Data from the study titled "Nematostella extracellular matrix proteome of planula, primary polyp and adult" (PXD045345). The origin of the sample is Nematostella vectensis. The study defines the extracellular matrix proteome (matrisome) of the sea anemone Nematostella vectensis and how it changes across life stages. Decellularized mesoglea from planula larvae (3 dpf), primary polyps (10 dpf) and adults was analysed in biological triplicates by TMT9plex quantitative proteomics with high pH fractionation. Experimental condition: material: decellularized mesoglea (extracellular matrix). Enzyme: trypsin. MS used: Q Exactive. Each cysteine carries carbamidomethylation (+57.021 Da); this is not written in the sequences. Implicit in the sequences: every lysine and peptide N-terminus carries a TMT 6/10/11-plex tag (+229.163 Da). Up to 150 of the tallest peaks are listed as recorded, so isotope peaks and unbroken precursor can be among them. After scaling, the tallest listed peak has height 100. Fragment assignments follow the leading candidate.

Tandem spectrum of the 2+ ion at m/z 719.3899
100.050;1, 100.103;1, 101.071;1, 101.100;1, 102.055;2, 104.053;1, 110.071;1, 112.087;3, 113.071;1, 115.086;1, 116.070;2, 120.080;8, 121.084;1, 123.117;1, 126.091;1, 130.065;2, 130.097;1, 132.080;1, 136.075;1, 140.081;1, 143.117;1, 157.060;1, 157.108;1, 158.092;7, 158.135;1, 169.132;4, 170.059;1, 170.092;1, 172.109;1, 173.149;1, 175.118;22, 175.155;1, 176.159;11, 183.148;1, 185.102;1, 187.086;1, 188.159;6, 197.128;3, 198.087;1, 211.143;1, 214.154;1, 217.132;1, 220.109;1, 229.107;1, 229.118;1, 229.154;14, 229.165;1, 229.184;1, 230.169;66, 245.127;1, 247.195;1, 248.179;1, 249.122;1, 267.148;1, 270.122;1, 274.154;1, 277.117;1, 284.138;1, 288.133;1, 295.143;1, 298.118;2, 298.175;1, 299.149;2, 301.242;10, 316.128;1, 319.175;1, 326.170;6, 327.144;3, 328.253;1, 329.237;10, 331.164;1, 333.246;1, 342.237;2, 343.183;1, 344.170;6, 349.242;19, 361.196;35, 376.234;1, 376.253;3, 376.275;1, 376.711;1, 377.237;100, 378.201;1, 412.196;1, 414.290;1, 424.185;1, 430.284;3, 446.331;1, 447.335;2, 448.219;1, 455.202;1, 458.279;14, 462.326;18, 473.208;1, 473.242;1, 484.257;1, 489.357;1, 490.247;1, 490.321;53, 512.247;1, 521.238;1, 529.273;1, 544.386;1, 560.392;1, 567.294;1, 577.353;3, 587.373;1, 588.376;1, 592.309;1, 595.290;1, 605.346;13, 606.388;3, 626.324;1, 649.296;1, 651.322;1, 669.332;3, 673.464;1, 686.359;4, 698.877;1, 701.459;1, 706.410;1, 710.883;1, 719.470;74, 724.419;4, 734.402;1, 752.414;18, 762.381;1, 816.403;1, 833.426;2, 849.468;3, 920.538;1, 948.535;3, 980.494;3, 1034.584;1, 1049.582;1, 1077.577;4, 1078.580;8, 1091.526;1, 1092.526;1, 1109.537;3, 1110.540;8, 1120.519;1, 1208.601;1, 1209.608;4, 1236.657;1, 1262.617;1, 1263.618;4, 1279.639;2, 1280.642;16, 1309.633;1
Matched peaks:
  175.12 y1+
  361.20 y2+
  686.36 y5+
  833.43 y6+
  980.49 y7+
  1109.54 y8+
  329.24 b1+
  458.28 b2+
  605.35 b3+
  752.41 b4+
  849.47 b5+
  948.54 b6+
  1077.58 b7+
  157.11 y1-H2O+
  158.09 y1-NH3+
  343.18 y2-H2O+
  344.17 y2-NH3+
  473.21 y3-NH3+
  669.33 y5-NH3+
  816.40 y6-NH3+
  1091.53 y8-H2O+
  734.40 b4-H2O+
  301.24 a1+
  430.28 a2+
  577.35 a3+
  724.42 a4+
  920.54 a6+
  1049.58 a7+
  326.17 internal PVE
  424.19 internal EFF
  512.25 internal PVEW
  521.24 internal EFFP
  102.06 imm E
  112.09 imm R-NH3
  120.08 imm F
  230.17 whole tag
  121.08 imm F iso1
Peptide: VEFFPVEWR
Conf.: 99%
Close rivals: none in contention
Formula: C68[13C]4H101N14[15N]O16 | Calculated monoisotopic mass: 1436.7655 Da | Matched intensity: 38% | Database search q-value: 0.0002 | Taxon: Nematostella vectensis